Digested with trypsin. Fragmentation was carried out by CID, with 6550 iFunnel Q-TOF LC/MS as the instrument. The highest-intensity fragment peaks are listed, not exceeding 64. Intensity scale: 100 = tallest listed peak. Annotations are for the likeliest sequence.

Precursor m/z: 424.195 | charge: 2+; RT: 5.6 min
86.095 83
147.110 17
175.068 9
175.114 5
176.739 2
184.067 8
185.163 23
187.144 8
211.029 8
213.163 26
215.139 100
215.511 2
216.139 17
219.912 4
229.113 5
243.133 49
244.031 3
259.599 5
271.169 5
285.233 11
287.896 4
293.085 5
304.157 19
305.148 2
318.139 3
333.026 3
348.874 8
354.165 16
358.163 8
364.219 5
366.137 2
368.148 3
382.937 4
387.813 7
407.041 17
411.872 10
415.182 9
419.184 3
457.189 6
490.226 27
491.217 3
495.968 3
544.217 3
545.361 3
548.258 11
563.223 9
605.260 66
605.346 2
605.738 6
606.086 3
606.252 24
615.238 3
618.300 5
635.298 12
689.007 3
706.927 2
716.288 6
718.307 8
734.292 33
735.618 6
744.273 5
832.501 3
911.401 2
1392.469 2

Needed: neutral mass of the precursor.
It comes to 846.375 Da, via (m/z − 1.00728) × 2.

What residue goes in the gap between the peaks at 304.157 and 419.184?
The match is aspartate (D): gap 115.027, residue mass 115.027.

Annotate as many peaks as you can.
a2 at 215.139; imm(L/I) at 86.095; y5 at 605.260; b2 at 243.133; y6 at 734.292; y4 at 490.226; y2 at 304.157; precursor-H2O 2+ at 415.182; b3 at 358.163; y6-H2O at 716.288; b5 at 544.217; y3 at 419.184

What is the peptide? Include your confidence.
LEDADER [98%]

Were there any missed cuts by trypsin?
It has none.

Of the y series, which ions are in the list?
y2, y3, y4, y5 and y6.